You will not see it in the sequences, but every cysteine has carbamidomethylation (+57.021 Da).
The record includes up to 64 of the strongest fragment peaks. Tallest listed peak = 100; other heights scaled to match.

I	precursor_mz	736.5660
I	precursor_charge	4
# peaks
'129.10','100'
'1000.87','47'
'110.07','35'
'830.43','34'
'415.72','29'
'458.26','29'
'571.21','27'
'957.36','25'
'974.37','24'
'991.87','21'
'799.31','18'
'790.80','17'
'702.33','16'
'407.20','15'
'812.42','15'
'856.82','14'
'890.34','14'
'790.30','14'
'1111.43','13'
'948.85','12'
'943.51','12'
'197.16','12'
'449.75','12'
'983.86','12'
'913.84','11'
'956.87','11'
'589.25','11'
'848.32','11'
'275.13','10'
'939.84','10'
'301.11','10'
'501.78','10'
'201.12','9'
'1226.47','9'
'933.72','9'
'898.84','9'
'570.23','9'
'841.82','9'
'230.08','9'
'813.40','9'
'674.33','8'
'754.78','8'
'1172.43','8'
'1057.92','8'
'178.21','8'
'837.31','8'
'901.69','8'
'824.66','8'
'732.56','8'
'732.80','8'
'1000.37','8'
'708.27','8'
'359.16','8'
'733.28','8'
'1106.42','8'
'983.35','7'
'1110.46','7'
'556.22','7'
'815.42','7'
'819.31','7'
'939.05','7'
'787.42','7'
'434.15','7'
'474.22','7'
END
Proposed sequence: KLTEKDDISSNDNQEDHHEHHN(+0.98)NAD (confidence 0.60); else KLTEKDDISSNDNQEDHHEHHNN(+0.98)AD (confidence 0.40)
Positional isomers that this scan does not fully resolve.
Observed mass: 2942.235 Da
Explained peaks, taking the likeliest candidate:
ion	m/z
y17²⁺	1000.87
immonium H	110.07
b7	830.43
b7²⁺	415.72
y5	571.21
y16²⁺	957.36
y8	974.37
y17-H2O²⁺	991.87
y13²⁺	799.31
y13-NH3²⁺	790.80
b7-NH3²⁺	407.20
b7-H2O	812.42
y14²⁺	856.82
y13-H2O²⁺	790.30
y9	1111.43
y16-NH3²⁺	948.85
b8	943.51
y15²⁺	913.84
y14-NH3²⁺	848.32
int. HH	275.13
y3-H2O	301.11
int. IS	201.12
y10	1226.47
int. ND	230.08
b7-NH3	813.40
y20²⁺	1172.43
y7	837.31
y21³⁺	824.66
y6	708.27
int. KDD	359.16
y12-H2O²⁺	733.28
y19-NH3²⁺	1106.42
y9²⁺	556.22
y7-H2O	819.31
y24³⁺	939.05
y4	434.15
int. TEKD	474.22

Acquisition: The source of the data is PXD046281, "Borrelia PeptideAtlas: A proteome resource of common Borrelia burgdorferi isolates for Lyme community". Taxonomy: Borreliella burgdorferi. The sample: run type: fraction series; strain: B31-5A4; extract: total proteome, high pH reversed-phase fractionation; fraction: fraction 6.